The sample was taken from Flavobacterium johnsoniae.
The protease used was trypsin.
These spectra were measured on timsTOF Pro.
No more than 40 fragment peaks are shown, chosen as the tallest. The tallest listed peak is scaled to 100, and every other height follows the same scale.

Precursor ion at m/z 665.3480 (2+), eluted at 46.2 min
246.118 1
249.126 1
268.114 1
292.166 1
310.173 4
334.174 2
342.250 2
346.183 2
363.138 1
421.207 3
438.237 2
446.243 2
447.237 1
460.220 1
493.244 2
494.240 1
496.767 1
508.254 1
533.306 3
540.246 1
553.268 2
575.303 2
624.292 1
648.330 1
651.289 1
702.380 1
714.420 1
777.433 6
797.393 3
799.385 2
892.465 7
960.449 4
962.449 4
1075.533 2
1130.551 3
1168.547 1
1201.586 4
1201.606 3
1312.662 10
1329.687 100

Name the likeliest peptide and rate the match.
KAGLYMIDQYK
Assignment confidence: 0.99

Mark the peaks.
292.166 (y2-H2O); 310.173 (y2); 334.174 (GLY internal); 421.207 (y3-NH3); 438.237 (y3); 533.306 (b5); 553.268 (y4); 648.330 (y5-H2O); 777.433 (b7); 797.393 (y6); 892.465 (b8); 960.449 (y7); 1130.551 (y9); 1201.586 (y10); 1329.687 (p)

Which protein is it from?
Peptidase family M28 (SAMN05444388_102191, A0A1M5IP66), residues 67 to 77 (not unique: other genes encoding it, 1).

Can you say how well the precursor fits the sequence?
The calculated m/z comes out at 665.3472, for an error of +1.2 ppm.